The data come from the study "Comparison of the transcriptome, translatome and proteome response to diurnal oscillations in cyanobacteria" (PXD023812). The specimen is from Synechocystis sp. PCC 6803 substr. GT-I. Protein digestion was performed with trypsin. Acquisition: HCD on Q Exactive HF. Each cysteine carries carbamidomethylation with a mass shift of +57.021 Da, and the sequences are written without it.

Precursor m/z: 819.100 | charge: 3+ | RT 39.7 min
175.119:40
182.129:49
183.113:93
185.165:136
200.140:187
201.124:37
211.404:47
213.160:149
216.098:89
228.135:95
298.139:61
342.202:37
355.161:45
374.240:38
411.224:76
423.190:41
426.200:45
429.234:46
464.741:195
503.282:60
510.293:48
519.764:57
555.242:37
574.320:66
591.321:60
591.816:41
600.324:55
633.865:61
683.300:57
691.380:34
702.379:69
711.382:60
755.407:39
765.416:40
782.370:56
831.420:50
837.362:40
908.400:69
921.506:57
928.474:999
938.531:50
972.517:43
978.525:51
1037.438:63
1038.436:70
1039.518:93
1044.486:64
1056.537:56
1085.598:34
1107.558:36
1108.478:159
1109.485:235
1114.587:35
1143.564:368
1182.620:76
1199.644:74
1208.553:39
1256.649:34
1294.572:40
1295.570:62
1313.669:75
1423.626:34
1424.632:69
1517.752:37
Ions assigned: y3 = 374.240 | y4 = 503.282 | y5 = 574.320 | y6 = 702.379 | y7 = 831.420 | y8 = 928.474 | y8^2 = 464.741 | y9 = 1056.537 | y10 = 1143.564 | y11 = 1256.649 | y12 = 1313.669 | y14 = 1517.752 | y21^2 = 1114.587 | b2 = 228.135 | b9 = 938.531 | b12 = 1199.644 | b12^2 = 600.324 | y9-H2O^2 = 519.764 | b4-H2O = 426.200 | b7-NH3 = 765.416 | b9-NH3 = 921.506 | b10-NH3 = 978.525 | b12-NH3 = 1182.620 | b12-H2O^2 = 591.321 | b12-NH3^2 = 591.816 | b14-H2O^2 = 691.380 | b15-H2O^2 = 755.407 | a2 = 200.140 | int. VT-H2O = 183.113 | int. VT = 201.124 | int. SQ = 216.098 | int. QPE = 355.161 | int. PEQAE = 555.242 | int. PEQAEQ = 683.300
Ranking:
1) QVTDKPIGVGFGISQPEQAEQVK (99%)
Mods: none
Formula: C108H175N29O36
Monoisotopic mass: 2454.2755 Da
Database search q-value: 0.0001
Protein match: Tryptophan synthase alpha chain (trpA, P77960)
Position in protein: 201-223
Protein's organism: Synechocystis sp.
Stretches of unproven order: Q1-V2, T3-V9, G10-F11, Q21-K23